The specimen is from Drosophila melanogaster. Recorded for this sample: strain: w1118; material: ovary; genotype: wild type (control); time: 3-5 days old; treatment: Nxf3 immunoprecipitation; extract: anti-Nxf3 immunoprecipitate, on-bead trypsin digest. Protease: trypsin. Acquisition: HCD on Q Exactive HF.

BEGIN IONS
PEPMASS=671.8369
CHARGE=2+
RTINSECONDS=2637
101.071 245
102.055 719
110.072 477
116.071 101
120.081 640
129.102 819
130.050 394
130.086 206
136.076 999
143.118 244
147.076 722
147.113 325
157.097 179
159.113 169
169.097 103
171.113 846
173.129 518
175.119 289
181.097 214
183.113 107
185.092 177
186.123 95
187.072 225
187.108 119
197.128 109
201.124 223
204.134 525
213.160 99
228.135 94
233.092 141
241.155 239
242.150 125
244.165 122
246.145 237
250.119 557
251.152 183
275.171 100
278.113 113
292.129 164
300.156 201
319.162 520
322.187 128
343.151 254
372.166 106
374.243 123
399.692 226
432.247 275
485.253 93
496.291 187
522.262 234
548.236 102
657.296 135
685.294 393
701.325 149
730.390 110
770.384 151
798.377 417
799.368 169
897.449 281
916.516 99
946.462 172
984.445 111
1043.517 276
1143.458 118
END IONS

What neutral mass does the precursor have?
In daltons, 1341.659, from (m/z − 1.00728) × 2.

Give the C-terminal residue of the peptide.
Glutamine, symbol Q.

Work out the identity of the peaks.
y1 +Q at 147.076 | y2 +V at 246.145 | y4 +HL at 496.291 | y6 +YA at 730.390 | y8 +SE at 946.462 | y9 +P at 1043.517 | y9++ at 522.262 | b2 +LG at 171.113 | b3 +E at 300.156 | b9 at 984.445 | y1-NH3 at 130.050 | y2-H2O at 228.135 | a2 at 143.118 | int(AHL) at 322.187 | int(YAH) at 372.166 | int(YAHL) at 485.253 | int(PSEYA) at 548.236 | int(PSEYAH) at 685.294 | immonium Q at 101.071 | immonium E at 102.055 | immonium H at 110.072 | immonium Y at 136.076

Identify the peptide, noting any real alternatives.
LGEPSEYAHLVQ - 99%

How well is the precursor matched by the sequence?
The error is +2.1 ppm relative to the theoretical m/z of 671.8355.